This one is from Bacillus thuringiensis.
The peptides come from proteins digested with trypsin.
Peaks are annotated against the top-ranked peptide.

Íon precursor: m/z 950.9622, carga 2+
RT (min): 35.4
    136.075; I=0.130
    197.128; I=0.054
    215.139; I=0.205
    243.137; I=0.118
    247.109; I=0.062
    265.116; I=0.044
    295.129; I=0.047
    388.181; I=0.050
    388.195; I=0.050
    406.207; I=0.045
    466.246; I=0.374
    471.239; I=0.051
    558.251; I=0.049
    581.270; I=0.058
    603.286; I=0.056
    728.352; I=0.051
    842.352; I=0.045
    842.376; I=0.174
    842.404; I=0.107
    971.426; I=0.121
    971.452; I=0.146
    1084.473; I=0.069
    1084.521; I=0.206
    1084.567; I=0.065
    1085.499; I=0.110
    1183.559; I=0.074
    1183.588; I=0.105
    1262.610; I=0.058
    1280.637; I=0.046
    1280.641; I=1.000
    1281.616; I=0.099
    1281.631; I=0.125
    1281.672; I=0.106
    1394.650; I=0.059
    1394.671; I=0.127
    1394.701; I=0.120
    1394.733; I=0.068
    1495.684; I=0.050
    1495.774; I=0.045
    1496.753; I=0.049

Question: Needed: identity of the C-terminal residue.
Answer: R = arginine.

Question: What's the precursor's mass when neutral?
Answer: It is 1899.910 Da, since (m/z − 1.00728) × 2 gives that value.

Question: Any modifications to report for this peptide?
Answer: None to report.

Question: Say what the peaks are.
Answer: y4 (466.246), y5 (581.270), y6 (728.352), y7 (842.376), y8 (971.426), y9 (1084.521), y10 (1183.588), y11 (1280.637), y12 (1394.671), b2 (243.137), b3 (406.207), y11-18 (1262.610), b3-18 (388.181), b5-18 (603.286), a2 (215.139), immonium Y (136.075)

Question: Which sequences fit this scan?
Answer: EIYTNPVLENFDGSFR (prob. 99%)

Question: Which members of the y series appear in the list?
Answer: y4, y5, y6, y7, y8, y9, y10, y11 and y12.

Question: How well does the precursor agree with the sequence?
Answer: Theory gives m/z 950.9574; the error is then +5.0 ppm.

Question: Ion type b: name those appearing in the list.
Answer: b2 and b3.

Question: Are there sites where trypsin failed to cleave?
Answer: None.